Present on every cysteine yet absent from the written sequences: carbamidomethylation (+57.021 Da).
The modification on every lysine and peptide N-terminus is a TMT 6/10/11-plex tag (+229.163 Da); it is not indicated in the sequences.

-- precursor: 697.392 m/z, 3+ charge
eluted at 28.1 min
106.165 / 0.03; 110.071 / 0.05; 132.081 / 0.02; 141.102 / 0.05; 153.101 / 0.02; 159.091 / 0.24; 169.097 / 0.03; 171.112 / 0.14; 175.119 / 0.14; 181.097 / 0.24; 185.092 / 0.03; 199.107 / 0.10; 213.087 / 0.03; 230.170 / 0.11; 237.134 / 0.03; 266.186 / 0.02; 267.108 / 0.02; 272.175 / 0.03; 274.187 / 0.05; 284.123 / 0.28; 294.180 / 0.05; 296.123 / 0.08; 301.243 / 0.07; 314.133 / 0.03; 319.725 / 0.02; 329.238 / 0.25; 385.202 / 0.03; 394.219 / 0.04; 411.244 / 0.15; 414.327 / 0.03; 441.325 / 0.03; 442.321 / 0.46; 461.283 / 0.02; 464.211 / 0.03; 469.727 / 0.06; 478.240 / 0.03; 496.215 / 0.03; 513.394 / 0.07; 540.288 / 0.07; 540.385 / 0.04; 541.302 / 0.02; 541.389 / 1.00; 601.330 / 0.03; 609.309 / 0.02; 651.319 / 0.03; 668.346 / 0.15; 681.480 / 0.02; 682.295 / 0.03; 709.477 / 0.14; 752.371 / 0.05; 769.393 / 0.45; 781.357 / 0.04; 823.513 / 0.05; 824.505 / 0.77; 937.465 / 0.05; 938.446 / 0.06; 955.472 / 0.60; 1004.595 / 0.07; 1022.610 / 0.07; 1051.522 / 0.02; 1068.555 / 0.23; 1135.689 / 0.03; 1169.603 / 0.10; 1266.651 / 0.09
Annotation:
* 110.07 = H immonium
* 141.10 = internal PA-CO
* 159.09 = W immonium
* 169.10 = internal PA
* 171.11 = internal PT-CO
* 175.12 = y1
* 181.10 = internal PT-H2O
* 185.09 = internal DP-CO
* 199.11 = internal PT
* 213.09 = internal DP
* 230.17 = intact tag
* 237.13 = internal HV
* 267.11 = internal EH
* 274.19 = y2
* 284.12 = internal PAD
* 296.12 = internal DPT-H2O
* 301.24 = a1
* 314.13 = internal DPT
* 329.24 = b1
* 385.20 = y6^2
* 394.22 = y3-NH3
* 411.24 = y3
* 414.33 = a2
* 442.32 = b2
* 469.73 = y7-NH3^2
* 478.24 = y7^2
* 496.22 = internal TQEH
* 513.39 = a3
* 540.29 = y4
* 541.39 = b3
* 651.32 = y5-NH3
* 668.35 = y5
* 681.48 = a5
* 709.48 = b5
* 752.37 = y6-NH3
* 769.39 = y6
* 824.51 = b6
* 937.47 = y7-H2O
* 938.45 = y7-NH3
* 955.47 = y7
* 1004.60 = b8-H2O
* 1022.61 = b8
* 1051.52 = y8-NH3
* 1068.56 = y8
* 1135.69 = b9
* 1169.60 = y9
* 1266.65 = y10
Match: VIVPADPTLWTQEHVR
Confidence: firm
Calculated mass: 2089.1523 Da
Intensity explained: 93%
Cleavages seen: 14 of 15
Measured neutral mass: 2089.154 Da
Residues the ladder does not order: P4-A5

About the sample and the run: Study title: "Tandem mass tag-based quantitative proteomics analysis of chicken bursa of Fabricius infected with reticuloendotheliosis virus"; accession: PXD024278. Sample species: Gallus gallus. Sample details: strain: specific-pathogen-free chicken; material: bursa of Fabricius; fraction: 5. The proteins were cleaved with trypsin. Peptides were fragmented with HCD and the spectra were recorded on Q Exactive Plus.